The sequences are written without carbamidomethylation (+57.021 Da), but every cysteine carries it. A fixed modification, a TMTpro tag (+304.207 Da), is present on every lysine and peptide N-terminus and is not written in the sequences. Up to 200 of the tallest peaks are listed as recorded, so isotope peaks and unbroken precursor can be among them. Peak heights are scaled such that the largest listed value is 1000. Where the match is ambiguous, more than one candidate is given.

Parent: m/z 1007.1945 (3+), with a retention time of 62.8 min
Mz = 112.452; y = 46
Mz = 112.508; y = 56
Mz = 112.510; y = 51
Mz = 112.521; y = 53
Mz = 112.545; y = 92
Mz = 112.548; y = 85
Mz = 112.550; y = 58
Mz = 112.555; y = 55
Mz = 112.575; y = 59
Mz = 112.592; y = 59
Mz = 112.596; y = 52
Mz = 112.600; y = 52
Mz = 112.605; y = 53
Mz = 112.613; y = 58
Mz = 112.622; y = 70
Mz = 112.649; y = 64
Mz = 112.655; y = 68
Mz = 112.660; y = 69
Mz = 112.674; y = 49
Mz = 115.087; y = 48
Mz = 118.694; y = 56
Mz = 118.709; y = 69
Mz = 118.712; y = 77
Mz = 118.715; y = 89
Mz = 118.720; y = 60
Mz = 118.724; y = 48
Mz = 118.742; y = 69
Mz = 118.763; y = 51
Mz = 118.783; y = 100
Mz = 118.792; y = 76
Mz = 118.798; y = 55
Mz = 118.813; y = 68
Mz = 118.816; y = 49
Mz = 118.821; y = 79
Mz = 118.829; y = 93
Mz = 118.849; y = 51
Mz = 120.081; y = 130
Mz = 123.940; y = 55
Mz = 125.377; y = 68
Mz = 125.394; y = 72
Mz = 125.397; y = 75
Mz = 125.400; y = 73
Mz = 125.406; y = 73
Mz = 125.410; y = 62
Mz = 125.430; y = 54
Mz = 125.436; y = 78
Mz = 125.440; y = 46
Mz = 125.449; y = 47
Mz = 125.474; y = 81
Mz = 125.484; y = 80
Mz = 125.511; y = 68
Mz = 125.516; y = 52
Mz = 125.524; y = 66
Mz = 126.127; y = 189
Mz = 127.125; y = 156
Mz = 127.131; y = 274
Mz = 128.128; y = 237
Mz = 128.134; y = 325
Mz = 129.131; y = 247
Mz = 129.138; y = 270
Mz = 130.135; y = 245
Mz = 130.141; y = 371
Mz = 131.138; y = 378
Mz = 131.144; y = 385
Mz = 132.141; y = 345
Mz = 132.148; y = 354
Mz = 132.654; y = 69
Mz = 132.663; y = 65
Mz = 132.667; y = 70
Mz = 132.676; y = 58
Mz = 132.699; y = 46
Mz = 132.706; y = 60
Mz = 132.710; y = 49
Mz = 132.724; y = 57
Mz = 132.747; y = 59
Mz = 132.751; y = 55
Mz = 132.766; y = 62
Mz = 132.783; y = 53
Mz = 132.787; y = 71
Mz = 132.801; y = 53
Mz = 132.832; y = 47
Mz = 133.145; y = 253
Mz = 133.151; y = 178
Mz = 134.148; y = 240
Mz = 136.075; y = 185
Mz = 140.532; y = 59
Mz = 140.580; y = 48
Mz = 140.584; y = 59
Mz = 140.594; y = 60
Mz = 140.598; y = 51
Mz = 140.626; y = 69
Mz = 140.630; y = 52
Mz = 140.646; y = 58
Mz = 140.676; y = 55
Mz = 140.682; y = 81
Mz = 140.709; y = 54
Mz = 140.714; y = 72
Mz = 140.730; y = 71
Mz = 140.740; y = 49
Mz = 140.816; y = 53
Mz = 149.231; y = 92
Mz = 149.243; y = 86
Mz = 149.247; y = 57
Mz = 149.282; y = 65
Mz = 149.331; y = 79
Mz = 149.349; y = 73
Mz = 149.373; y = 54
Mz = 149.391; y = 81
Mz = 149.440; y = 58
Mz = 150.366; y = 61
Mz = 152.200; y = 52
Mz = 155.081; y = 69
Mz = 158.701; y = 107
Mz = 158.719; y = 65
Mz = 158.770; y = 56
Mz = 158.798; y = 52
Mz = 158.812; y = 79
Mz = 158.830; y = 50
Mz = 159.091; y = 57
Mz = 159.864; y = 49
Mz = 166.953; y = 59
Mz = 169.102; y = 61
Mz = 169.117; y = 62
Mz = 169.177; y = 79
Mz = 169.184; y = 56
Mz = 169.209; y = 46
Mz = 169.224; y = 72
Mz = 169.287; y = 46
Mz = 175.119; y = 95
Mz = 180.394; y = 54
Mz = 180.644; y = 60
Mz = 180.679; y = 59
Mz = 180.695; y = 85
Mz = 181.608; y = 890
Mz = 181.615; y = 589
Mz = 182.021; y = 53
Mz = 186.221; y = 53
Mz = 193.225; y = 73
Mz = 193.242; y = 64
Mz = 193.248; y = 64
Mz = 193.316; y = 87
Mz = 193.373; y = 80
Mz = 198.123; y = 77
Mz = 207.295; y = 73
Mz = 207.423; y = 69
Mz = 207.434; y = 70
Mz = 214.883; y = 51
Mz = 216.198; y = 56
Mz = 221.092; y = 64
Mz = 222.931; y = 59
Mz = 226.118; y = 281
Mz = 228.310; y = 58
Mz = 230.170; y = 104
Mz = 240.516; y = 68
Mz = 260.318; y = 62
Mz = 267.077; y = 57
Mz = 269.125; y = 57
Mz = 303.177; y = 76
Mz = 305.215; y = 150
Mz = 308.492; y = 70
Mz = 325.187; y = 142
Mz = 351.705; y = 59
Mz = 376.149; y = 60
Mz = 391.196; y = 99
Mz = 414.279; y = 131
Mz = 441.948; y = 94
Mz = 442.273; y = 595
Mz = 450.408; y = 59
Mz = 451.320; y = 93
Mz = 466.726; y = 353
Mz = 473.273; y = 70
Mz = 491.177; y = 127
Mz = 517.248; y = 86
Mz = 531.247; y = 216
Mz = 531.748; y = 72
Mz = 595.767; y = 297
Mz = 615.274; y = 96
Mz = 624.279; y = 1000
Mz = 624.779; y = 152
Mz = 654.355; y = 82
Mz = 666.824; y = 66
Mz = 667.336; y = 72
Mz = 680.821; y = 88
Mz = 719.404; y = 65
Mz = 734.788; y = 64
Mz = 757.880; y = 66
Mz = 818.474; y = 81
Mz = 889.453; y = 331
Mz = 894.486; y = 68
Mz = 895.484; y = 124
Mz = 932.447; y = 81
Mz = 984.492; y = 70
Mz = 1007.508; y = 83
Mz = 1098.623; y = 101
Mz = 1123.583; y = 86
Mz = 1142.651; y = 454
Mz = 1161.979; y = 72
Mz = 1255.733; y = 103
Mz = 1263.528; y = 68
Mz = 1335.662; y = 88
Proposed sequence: HPDYDEEGLYGAILPQVVTAGTITR [99%]
Modified residues: only the fixed ones
Chemical formula: C129[13C]7H212N32[15N]2O43
Precursor mass error: -0.2 ppm
Intensity explained: 43%
Bond coverage: 12 of 24
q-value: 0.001
Protein: DNA polymerase subunit gamma-1 (POLG, P54098)
Residues: 828-852
Species: Homo sapiens
Observed mass: 3018.562 Da
Order not fixed by the main ion series: P2-D3, Y4-D5, Y10-I13, P15-V17, T19-T24
Fragment annotation: {"624.279": "b(8)^2", "442.273": "b(1)", "1142.651": "y(11)", "131.144": "reporter ion", "131.138": "reporter ion", "130.141": "reporter ion", "132.148": "reporter ion", "466.726": "b(5)^2", "132.141": "reporter ion", "128.134": "reporter ion", "595.767": "b(7)^2", "127.131": "reporter ion", "129.138": "reporter ion", "133.145": "reporter ion", "129.131": "reporter ion", "130.135": "reporter ion", "134.148": "reporter ion", "128.128": "reporter ion", "531.247": "b(6)^2", "126.127": "reporter ion", "136.075": "Imm-Y", "133.151": "reporter ion", "127.125": "reporter ion", "624.779": "b(8)^2+i", "305.215": "cleaved tag", "325.187": "internal PQV", "414.279": "a(1)", "491.177": "internal PDYD", "1255.733": "y(12)", "391.196": "internal GLYG", "615.274": "b(8)-18^2", "175.119": "y(1)", "680.821": "b(9)^2", "654.355": "b(3)", "932.447": "b(5)", "818.474": "y(8)", "531.748": "b(6)^2+i", "473.273": "y(4)-17", "719.404": "y(7)", "376.149": "internal PDY"}

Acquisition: The origin of the sample is Homo sapiens. Conditions of this sample: material: Merkel cell carcinoma cells. Digest: trypsin. Acquired on Orbitrap Eclipse with HCD.